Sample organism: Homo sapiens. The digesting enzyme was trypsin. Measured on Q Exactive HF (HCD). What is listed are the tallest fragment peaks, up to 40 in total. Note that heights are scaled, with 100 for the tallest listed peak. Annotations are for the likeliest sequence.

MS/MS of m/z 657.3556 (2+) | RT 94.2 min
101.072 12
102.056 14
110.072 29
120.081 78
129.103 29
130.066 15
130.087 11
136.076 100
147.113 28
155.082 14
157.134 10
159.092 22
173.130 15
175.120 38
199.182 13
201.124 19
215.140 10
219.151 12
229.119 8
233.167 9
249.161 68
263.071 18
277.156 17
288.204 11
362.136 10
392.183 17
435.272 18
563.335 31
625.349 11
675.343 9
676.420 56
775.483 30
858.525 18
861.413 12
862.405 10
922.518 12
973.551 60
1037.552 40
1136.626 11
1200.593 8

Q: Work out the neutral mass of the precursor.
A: Computed: 1312.697 Da. Method: (m/z − 1.00728) × 2.

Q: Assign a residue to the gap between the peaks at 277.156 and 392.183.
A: The spacing comes out at 115.027. That corresponds to aspartate (D), residue mass 115.027.

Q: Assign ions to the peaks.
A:
- Imm-Q, 101.072
- Imm-F, 120.081
- Imm-Y, 136.076
- y1, 175.120
- a2, 249.161
- int. DM(ox), 263.071
- b2, 277.156
- y2, 288.204
- b3, 392.183
- y3, 435.272
- y4, 563.335
- parent-CH4SO++, 625.349
- y5, 676.420
- y6, 775.483
- y7-CH4SO, 858.525
- b7-H2O, 861.413
- b7-NH3, 862.405
- y7, 922.518
- y8-CH4SO, 973.551
- y8, 1037.552
- y9, 1200.593

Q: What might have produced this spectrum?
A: LYDM(ox)VLQFLR
Est. probability: 99%

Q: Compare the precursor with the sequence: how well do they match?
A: Expected m/z 657.3497; deviation +8.9 ppm.